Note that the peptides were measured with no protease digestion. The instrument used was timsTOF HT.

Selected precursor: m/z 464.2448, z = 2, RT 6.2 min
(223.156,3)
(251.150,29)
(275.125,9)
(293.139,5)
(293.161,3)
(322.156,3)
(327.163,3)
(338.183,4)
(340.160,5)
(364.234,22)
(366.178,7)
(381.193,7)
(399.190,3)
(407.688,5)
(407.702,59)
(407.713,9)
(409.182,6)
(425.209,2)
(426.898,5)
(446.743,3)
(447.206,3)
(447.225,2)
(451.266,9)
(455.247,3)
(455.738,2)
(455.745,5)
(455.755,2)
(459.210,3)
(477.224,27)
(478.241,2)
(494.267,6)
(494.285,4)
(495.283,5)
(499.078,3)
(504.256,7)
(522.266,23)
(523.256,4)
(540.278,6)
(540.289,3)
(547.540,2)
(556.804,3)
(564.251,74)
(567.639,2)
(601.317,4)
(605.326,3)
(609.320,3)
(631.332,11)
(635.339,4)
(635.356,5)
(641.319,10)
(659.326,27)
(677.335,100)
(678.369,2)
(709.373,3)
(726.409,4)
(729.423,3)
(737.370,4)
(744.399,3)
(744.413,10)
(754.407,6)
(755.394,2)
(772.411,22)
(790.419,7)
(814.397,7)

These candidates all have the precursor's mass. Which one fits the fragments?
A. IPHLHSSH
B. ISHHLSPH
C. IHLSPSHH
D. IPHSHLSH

C

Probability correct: 99%
Labelled peaks:
| m/z | ion |
|---|---|
| 677.335 | y6 |
| 564.251 | y5 |
| 407.702 | y7 2+ |
| 251.150 | b2 |
| 659.326 | y6-H2O |
| 477.224 | y4 |
| 364.234 | b3 |
| 772.411 | b7 |
| 744.413 | a7 |
| 275.125 | y2-H2O |
| 451.266 | b4 |
| 814.397 | y7 |
| 409.182 | SPSH internal |
| 754.407 | b7-H2O |
| 635.356 | b6 |
| 293.139 | y2 |
| 338.183 | HLS internal |
| 459.210 | y4-H2O |
| 223.156 | a2 |